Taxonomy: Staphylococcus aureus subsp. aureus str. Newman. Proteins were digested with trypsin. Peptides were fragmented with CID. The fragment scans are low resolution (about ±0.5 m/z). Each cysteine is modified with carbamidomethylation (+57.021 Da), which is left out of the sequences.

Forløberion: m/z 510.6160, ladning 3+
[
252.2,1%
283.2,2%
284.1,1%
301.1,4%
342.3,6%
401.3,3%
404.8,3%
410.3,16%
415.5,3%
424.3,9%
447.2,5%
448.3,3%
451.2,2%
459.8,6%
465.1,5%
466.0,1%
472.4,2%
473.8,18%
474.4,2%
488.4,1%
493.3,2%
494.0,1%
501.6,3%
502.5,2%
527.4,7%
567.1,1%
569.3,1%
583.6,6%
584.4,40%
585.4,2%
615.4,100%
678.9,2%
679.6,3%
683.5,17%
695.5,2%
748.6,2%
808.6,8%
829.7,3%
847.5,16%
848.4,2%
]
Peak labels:
- y4, 527.4
- y5, 584.4
- y6, 683.5
- y6++, 342.3
- y8++, 459.8
- y11++, 615.4
- b3, 301.1
- b8, 847.5
- b8++, 424.3
- b9++, 473.8
- b3-H2O, 283.2
- b10-H2O++, 493.3
- y5 13C, 585.4
- b8 13C, 848.4
Peptide call: DGQPVDK[+8.0142]VVGFQPK[+8.0142] (secure, 99%)
Mods: a heavy SILAC label on K7 and a heavy SILAC label on K14
Formula: C56[13C]12H108N14[15N]4O21
Error: +2.7 ppm
Matched intensity: 74%
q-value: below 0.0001
Neutral mass: 1528.826 Da